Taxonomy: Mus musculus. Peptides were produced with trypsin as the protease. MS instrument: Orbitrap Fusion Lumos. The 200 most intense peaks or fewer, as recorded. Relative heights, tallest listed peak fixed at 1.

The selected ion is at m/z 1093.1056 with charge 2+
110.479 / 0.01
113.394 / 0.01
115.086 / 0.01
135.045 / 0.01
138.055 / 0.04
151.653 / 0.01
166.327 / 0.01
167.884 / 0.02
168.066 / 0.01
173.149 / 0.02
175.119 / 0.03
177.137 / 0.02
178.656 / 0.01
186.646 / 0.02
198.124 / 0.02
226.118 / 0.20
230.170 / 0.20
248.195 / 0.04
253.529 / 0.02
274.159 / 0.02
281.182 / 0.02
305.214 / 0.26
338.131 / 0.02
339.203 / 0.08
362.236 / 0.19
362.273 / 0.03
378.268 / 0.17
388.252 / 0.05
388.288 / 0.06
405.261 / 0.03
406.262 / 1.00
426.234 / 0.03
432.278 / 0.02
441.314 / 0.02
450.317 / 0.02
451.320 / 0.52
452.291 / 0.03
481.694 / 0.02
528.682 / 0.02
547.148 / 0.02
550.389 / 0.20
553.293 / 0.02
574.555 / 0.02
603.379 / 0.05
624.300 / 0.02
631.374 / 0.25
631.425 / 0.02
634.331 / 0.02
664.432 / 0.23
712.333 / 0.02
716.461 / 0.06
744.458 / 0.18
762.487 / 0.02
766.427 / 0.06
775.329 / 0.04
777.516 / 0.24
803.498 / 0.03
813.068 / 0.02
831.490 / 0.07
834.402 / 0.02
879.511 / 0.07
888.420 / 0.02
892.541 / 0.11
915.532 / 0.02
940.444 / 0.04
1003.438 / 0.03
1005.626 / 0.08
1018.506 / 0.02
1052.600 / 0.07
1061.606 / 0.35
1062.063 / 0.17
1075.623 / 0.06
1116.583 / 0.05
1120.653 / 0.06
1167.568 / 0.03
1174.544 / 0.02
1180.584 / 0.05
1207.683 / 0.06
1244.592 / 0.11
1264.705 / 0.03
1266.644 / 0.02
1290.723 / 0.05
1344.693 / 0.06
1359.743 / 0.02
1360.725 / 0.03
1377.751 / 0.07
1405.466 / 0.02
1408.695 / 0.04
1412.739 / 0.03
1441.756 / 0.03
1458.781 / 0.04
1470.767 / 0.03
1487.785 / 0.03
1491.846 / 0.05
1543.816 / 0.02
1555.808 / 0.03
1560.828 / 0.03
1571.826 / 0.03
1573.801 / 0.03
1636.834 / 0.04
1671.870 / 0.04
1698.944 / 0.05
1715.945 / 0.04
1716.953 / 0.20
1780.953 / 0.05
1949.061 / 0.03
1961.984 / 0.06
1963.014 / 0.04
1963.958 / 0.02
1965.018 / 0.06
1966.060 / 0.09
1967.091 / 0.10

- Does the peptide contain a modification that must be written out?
  Yes: a TMTpro tag on the N-terminus, oxidation on M6 and a TMTpro tag on K14.

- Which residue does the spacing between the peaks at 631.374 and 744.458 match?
  The separation is 113.084, consistent with leucine or isoleucine (L/I) at residue mass 113.084.

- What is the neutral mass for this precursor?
  With 1.00728 as the proton mass, (m/z − 1.00728) × 2 = 2184.197 Da.

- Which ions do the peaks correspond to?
  451.320: y_1 | 550.389: y_2 | 664.432: y_3 | 777.516: y_4 | 892.541: y_5 | 1005.626: y_6 | 1120.653: y_7 | 1207.683: y_8 | 1441.756: y_10 | 406.262: b_1 | 631.374: b_3 | 744.458: b_4 | 831.490: b_5 | 1180.584: b_8 | 1408.695: b_10 | 1290.723: y_9-CH4SO | 1377.751: y_10-CH4SO | 1715.945: y_13-CH4SO | 1116.583: b_8-CH4SO | 1344.693: b_10-CH4SO | 1571.826: b_12-CH4SO | 378.268: a_1 | 603.379: a_3 | 716.461: a_4 | 803.498: a_5 | 198.124: PQ-CO internal | 226.118: PQ internal | 339.203: PQI internal | 426.234: PQIS internal | 305.214: cleaved tag

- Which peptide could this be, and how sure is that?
  (tmtpro)-TPQISM(ox)SDIDLNVK(tmtpro)
How sure: 0.99
Runners-up: none close

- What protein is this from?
  AHNAK nucleoprotein (Ahnak, E9Q616), residues 4294 to 4307.

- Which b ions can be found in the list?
  b1, b3, b4, b5, b8 and b10.

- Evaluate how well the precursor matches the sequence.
  Expected m/z 1093.1051; deviation +0.4 ppm.

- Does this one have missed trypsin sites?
  None.